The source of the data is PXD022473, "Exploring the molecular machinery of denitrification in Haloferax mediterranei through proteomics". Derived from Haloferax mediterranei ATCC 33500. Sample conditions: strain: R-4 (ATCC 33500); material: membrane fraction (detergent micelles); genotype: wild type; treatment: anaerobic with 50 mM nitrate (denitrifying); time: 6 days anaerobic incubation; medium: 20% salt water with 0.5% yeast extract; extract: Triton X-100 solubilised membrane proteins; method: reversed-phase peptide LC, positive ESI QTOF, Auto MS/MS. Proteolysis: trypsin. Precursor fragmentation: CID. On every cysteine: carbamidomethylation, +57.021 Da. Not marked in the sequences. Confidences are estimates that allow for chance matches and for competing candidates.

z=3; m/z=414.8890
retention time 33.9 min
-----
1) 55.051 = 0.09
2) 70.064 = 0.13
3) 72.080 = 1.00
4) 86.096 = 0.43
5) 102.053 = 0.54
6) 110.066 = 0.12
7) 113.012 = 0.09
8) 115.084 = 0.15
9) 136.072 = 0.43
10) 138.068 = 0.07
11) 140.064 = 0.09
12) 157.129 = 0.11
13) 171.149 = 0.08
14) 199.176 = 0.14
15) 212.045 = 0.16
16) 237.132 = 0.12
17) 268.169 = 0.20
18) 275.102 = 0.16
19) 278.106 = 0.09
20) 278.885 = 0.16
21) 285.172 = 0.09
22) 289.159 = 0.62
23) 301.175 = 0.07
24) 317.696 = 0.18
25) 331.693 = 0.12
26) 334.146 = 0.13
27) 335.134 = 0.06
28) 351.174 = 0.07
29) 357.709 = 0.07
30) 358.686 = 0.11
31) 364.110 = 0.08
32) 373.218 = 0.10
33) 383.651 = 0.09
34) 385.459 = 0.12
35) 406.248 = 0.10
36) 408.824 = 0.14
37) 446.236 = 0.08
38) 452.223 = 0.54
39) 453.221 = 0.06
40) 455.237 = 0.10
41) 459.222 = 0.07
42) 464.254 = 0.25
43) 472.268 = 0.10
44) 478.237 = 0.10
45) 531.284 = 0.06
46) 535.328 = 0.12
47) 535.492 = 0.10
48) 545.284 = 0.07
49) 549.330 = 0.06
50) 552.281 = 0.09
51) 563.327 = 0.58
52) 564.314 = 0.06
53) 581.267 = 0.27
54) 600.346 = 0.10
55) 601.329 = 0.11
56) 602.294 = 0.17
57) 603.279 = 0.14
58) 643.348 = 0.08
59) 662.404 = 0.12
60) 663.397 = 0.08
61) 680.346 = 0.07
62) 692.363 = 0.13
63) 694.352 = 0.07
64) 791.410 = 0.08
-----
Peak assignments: 72.080 immonium V; 86.096 immonium L/I; 289.159 y3; 351.174 int(NHV); 452.223 y4; 464.254 b4; 563.327 b5; 581.267 y5; 662.404 b6; 680.346 y6
Proposed peptide: LNHVVVEYGGR (confidence 0.99)
Mods: none; Molecular formula: C55H87N17O16; Theoretical neutral mass: 1241.6517 Da; Explained intensity: 38%; Cleavages seen: 5 of 10; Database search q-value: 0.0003; Protein match: Right-handed parallel beta-helix repeat-containing protein (HFX_6067, I3RAD4); Location: 157-167; Organism: Haloferax mediterranei; Observed mass: 1241.645 Da; Residues the ladder does not order: L1-V4, G9-R11